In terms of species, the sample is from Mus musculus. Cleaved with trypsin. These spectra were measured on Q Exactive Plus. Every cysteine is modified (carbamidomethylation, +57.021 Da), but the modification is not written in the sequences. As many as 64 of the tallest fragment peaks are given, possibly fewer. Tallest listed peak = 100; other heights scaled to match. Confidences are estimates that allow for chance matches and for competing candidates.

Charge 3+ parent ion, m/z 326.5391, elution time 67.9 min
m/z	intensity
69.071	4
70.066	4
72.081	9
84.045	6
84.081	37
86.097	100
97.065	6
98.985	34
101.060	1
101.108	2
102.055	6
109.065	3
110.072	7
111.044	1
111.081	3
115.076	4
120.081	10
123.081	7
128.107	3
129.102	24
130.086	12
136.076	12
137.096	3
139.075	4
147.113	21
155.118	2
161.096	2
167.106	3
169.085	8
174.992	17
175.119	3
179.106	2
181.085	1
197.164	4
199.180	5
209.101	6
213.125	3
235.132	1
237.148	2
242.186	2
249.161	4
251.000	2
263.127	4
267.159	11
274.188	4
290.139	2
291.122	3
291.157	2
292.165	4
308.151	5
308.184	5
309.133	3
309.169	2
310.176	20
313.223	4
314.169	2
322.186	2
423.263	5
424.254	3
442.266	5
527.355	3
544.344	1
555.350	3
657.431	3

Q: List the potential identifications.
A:
1. KIAELIYK (99%)

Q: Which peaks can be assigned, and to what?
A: 147.11 y1, 310.18 y2, 423.26 y3, 242.19 b2, 313.22 b3, 442.27 b4, 555.35 b5, 129.10 y1-H2O, 130.09 y1-NH3, 292.17 y2-H2O, 424.25 b4-H2O, 213.13 b4-NH3++, 101.11 a1, 527.36 a5, 314.17 internal IAE, 84.05 immonium E-H2O, 84.08 immonium K-NH3, 86.10 immonium L/I, 102.06 immonium E, 136.08 immonium Y